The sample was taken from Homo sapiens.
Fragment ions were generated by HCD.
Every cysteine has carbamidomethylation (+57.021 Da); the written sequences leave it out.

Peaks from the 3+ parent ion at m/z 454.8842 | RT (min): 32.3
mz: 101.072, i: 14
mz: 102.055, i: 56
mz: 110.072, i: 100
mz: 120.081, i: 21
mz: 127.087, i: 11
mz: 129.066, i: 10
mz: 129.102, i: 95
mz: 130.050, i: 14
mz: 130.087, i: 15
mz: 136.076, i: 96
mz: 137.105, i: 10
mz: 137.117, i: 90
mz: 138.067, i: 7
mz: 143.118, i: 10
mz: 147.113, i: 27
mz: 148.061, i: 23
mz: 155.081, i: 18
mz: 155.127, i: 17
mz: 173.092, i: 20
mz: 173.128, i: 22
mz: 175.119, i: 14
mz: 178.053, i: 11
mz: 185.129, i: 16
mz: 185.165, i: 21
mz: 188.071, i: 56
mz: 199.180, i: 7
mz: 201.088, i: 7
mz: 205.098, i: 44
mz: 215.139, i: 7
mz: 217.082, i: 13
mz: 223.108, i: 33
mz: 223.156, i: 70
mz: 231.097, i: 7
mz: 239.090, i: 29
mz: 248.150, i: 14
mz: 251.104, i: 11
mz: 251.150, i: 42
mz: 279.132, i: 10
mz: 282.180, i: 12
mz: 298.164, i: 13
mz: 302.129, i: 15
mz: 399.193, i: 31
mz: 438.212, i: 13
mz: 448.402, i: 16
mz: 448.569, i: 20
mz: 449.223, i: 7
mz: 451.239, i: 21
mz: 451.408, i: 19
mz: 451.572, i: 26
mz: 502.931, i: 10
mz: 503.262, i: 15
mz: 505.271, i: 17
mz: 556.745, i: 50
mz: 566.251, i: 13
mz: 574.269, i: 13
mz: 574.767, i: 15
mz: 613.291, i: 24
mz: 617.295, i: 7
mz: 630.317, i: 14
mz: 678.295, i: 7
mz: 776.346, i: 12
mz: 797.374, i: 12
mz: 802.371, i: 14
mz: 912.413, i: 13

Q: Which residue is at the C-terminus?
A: Glutamate, symbol E.

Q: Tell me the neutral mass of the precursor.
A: A neutral mass of 1361.631 Da follows from (m/z − 1.00728) × 3.

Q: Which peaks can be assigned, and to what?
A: 148.061 [y1+], 298.164 [y4++], 797.374 [y6+], 399.193 [y6++], 912.413 [y7+], 556.745 [y9++], 613.291 [y10++], 251.150 [b2+], 451.239 [b4+], 566.251 [b5+], 130.050 [y1-H2O+], 223.156 [a2+], 102.055 [imm E], 110.072 [imm H], 136.076 [imm Y]

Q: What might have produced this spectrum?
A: HIAEDSDRKYE, probability 98%

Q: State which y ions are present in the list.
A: y1, y4, y6, y7, y9 and y10.

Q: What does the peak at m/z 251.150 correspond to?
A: At m/z 251.150 the ion is b2+, which denotes the first 2 residues (HI), charge 1+.